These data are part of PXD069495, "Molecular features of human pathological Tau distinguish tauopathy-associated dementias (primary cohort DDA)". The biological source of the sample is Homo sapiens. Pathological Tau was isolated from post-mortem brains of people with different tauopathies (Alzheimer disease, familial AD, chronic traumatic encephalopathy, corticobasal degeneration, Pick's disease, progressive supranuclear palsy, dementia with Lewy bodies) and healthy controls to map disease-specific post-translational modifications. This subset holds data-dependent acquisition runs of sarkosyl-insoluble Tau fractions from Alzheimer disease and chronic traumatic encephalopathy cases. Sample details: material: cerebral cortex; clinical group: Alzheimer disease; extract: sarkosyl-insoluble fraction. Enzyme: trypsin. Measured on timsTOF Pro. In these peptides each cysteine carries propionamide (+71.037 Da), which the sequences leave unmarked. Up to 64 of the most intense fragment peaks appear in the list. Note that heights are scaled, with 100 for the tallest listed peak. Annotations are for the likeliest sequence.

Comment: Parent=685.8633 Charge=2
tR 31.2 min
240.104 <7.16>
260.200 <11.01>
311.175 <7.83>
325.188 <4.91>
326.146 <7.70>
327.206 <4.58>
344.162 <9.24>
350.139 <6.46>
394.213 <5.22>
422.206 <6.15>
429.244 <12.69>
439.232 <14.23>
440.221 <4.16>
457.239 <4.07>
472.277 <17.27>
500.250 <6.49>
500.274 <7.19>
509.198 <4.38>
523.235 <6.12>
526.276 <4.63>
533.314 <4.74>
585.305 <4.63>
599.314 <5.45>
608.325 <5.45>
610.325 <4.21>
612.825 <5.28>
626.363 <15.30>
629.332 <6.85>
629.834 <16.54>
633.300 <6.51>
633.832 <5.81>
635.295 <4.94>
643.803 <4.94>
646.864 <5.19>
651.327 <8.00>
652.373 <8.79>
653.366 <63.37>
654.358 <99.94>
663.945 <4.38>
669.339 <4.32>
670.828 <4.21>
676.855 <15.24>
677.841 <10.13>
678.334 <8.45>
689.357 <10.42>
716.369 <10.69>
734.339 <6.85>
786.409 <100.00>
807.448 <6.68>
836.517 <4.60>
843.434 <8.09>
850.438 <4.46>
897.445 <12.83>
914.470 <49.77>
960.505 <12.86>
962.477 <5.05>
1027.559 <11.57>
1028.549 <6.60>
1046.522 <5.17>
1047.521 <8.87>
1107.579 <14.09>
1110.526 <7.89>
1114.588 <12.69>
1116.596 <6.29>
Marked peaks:
b4-H2O: 326.146
b4: 344.162
a5: 429.244
b5-H2O: 439.232
b5-NH3: 440.221
b5: 457.239
y4-NH3: 500.250
b6: 585.305
y11-H2O²⁺: 612.825
p-H2O²⁺: 676.855
y6: 689.357
y7: 786.409
y8-NH3: 897.445
y8: 914.470
y9: 1027.559
y10: 1114.588
Candidate: GAQSIQPTANLDR
Posterior probability: 90%
Modified residues: none; Molecular formula: C56H95N19O21; Calculated mass: 1369.6950 Da; Error: +12.4 ppm; Explained intensity: 36%; Bonds covered: 5 of 12; Source protein: Protein-tyrosine kinase 2-beta (PTK2B, Q14289); Organism: Homo sapiens; Measured neutral mass: 1369.712 Da; Peptide ends: one end was not made by the enzyme